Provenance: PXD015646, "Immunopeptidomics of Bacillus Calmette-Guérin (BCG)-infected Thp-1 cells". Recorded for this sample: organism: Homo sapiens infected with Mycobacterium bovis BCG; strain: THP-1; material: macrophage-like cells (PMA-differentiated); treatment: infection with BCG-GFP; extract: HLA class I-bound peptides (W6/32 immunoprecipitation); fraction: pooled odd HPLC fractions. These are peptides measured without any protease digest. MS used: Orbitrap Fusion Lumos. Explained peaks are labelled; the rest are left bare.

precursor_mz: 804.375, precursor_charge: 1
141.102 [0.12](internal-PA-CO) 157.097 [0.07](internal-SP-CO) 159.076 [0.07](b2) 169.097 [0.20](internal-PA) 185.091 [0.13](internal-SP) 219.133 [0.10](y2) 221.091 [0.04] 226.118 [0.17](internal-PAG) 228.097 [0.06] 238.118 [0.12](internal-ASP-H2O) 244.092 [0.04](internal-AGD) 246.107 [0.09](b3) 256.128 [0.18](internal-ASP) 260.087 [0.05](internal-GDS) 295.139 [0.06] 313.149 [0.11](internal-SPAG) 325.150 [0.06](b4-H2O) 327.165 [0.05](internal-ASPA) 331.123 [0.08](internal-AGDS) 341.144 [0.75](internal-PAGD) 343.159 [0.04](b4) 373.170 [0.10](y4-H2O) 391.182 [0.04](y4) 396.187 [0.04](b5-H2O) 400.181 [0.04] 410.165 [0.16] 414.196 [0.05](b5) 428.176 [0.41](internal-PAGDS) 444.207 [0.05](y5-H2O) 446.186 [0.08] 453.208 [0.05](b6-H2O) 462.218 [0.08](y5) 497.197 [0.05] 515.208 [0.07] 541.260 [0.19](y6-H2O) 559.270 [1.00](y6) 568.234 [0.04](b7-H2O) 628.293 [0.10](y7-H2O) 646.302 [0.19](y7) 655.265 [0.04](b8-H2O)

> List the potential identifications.
- SASPAGDSL 98%

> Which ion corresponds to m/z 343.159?
The signal at m/z 343.159 corresponds to b4, namely the first 4 residues (SASP), charge 1+.

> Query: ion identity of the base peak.
m/z 559.270 represents y6, namely the last 6 residues (PAGDSL), charge 1+.

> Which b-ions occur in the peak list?
b2, b3, b4 and b5.

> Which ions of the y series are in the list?
y2, y4, y5, y6 and y7.